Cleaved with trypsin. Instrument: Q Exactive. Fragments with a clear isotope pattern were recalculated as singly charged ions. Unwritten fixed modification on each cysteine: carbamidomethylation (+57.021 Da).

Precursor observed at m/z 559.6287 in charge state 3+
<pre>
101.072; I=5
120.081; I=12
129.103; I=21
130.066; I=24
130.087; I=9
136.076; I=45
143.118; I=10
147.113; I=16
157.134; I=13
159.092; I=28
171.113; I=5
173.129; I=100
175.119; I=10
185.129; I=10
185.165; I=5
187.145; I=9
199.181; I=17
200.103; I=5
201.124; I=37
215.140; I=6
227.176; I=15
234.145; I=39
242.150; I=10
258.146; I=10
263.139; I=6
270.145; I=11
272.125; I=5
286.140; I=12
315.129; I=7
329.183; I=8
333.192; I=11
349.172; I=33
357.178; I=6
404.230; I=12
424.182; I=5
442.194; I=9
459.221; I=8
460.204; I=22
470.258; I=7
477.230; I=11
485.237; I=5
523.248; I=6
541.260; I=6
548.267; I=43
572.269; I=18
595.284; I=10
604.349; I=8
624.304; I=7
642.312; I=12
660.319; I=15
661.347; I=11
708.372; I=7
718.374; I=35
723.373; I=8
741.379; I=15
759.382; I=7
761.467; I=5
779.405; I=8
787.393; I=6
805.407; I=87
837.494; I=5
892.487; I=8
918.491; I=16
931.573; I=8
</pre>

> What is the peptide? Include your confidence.
SLSSLGDVISGLAQN(+0.98)SK, almost certain

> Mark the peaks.
101.072	imm Q
129.103	y1-H2O+
130.087	y1-NH3+
143.118	internal LG-CO
147.113	y1+
157.134	internal LA-CO
171.113	internal LG
173.129	a2+
185.129	internal LA
200.103	internal AQ
201.124	b2+
234.145	y2+
242.150	internal GLA
258.146	internal SLG
270.145	b3-H2O+
272.125	internal GDV
286.140	internal LGD
315.129	internal AQN(+0.98)
329.183	internal SGLA
349.172	y3+
357.178	b4-H2O+
459.221	y4-H2O+
460.204	y4-NH3+
470.258	b5-H2O+
477.230	y4+
548.267	y5+
642.312	b7-H2O+
660.319	b7+
661.347	y6+
718.374	y7+
741.379	b8-H2O+
759.382	b8+
787.393	y8-H2O+
805.407	y8+
918.491	y9+

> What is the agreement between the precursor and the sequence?
The expected m/z is 559.6282, making the error +0.8 ppm.